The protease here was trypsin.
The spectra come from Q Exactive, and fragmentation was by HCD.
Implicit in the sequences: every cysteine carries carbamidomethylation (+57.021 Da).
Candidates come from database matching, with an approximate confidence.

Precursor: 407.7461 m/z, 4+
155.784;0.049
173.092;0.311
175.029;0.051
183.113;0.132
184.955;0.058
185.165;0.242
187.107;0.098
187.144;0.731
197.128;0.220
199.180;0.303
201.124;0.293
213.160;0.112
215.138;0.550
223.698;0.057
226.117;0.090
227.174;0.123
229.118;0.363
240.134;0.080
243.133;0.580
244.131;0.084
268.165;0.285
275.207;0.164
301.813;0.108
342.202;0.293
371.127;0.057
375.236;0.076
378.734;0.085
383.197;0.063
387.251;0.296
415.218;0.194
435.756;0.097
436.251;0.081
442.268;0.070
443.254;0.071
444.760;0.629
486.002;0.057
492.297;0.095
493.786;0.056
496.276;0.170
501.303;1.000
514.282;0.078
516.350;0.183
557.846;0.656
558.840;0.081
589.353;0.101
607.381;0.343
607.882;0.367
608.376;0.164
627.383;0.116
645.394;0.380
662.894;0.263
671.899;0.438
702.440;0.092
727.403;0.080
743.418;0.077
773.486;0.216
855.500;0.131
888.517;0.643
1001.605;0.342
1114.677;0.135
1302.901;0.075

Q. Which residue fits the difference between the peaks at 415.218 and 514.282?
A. Gap: 99.064 | Match: valine (V) | Residue mass: 99.068

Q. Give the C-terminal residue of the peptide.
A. Lysine (K)

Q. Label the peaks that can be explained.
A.
m/z 275.21: y2 +KK
m/z 516.35: y4 +LQ
m/z 645.39: y5 +E
m/z 773.49: y6 +K
m/z 387.25: y6++
m/z 888.52: y7 +D
m/z 444.76: y7++
m/z 1001.61: y8 +I
m/z 501.30: y8++
m/z 1114.68: y9 +I
m/z 557.85: y9++
m/z 607.38: y10++ +V
m/z 671.90: y11++ +E
m/z 173.09: b2 +AT
m/z 415.22: b4 +IE
m/z 514.28: b5 +V
m/z 492.30: b9++
m/z 378.73: y6-NH3++
m/z 435.76: y7-H2O++
m/z 436.25: y7-NH3++
m/z 662.89: y11-H2O++
m/z 268.17: b3-H2O
m/z 496.28: b5-H2O
m/z 185.17: internal VI-CO
m/z 187.14: internal TI-CO
m/z 197.13: internal TI-H2O
m/z 199.18: internal II-CO
m/z 201.12: internal EV-CO
m/z 213.16: internal VI
m/z 215.14: internal TI
m/z 227.17: internal II
m/z 229.12: internal EV
m/z 243.13: internal IE
m/z 244.13: internal DK
m/z 342.20: internal IEV
m/z 607.88: y10++ iso1

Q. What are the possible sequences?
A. ATIEVIIDKELQKK
Conf.: confident, 99%

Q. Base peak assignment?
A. The m/z 501.303 peak is y8++, meaning the last 8 residues (IDKELQKK), charge 2+.

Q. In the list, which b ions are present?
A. b2, b4, b5 and b9.

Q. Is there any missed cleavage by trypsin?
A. Yes; the enzyme missed 2, after K9 and K13.

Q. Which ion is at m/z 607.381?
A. For m/z 607.381, the assignment is y10++: the last 10 residues (VIIDKELQKK), charge 2+.